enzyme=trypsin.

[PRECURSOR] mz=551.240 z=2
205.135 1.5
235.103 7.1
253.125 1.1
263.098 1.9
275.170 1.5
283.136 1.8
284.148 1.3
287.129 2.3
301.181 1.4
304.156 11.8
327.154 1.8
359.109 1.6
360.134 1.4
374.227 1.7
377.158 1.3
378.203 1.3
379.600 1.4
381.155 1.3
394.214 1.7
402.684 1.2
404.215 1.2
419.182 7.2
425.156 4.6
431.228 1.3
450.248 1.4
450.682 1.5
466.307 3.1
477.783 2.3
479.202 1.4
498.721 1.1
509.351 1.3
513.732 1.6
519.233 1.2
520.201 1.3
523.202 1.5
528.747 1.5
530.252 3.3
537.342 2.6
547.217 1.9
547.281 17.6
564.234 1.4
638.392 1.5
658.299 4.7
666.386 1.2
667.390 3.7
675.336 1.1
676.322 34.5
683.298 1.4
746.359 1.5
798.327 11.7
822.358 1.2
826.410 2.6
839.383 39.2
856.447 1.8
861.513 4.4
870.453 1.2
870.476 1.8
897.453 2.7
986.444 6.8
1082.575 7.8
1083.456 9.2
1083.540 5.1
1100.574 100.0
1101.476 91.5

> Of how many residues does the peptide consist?
Peptide length = 8 residues.

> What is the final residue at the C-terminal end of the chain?
Arginine (R).

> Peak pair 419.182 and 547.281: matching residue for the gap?
For a gap of 128.099, the match is lysine (K), with residue mass 128.095.

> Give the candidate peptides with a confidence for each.
DFYEKDER - confident, 99%

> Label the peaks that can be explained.
y2 = 304.156; y3 = 419.182; y4 = 547.281; y5 = 676.322; y6 = 839.383; y7 = 986.444; b2 = 263.098; b5 = 683.298; b6 = 798.327; y2-NH3 = 287.129; y4-NH3 = 530.252; y5-H2O = 658.299; y6-NH3 = 822.358; a2 = 235.103; precursor = 1101.476

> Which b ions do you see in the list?
b2, b5 and b6.

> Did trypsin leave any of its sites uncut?
Missed cleavages: 1; C-terminal to K5.

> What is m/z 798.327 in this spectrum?
m/z 798.327 is identified as b6, representing the first 6 residues (DFYEKD), charge 1+.